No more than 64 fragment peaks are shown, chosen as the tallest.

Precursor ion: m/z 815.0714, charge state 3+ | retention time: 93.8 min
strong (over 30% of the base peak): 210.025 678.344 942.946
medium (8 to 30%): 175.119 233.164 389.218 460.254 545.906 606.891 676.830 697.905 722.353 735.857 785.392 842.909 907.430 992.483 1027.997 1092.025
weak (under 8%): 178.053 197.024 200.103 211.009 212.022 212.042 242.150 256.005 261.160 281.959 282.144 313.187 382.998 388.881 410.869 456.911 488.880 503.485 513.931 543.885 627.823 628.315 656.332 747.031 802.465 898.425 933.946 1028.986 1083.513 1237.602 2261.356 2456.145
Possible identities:
1. FLQAVAEDVDTPAYSPAERAHR [0.99]
Modified residues: none | Chemical formula: C107H163N31O35 | Precursor error: -0.2 ppm | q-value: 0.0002 | Measured neutral mass: 2442.192 Da | Residues whose order the peaks leave open: F1-L2, P12-H21
Assignments:
175.119  y1
200.103  internal-QA
233.164  a2
242.150  internal-LQ
261.160  b2
313.187  internal-LQA
389.218  b3
460.254  b4
627.823  y11++
678.344  y12++
735.857  y13++
785.392  y14++
842.909  y15++
898.425  y16-H2O++
907.430  y16++
933.946  y17-H2O++
942.946  y17++
992.483  y18++
1027.997  y19++
1083.513  y20-NH3++
1092.025  y20++
1237.602  y11-NH3

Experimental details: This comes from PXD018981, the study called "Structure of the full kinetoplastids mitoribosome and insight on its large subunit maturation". The study's record names Leishmania tarentolae and Trypanosoma cruzi cruzi. Peptides were generated by digestion with trypsin. These spectra were measured on Q Exactive.